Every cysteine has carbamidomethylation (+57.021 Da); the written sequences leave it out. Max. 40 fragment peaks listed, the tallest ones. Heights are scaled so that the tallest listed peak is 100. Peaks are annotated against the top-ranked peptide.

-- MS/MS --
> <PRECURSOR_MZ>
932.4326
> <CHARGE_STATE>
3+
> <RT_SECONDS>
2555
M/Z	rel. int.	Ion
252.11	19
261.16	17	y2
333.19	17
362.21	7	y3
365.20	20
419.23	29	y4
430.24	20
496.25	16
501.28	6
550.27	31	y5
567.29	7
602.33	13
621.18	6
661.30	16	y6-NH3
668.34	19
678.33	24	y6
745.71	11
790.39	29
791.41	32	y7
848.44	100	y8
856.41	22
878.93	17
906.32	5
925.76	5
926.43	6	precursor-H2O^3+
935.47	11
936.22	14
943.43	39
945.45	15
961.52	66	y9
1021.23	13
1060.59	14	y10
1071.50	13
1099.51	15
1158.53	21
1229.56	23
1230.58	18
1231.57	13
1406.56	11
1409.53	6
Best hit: [Gln->pyro-Glu]-QERNFDDATMKAGQCVIGLQMGTNK
Estimated confidence: highly likely
Other possibilities: none in contention
Monoisotopic mass: 2794.2837 Da | From protein: Calponin-2 (CNN2, Q99439) | Protein's organism: Homo sapiens | Observed mass: 2794.276 Da | Stretches of unproven order: Q1-C15, N24-K25

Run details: The sample under study is from Homo sapiens. Protease used: trypsin. Fragmentation method: HCD.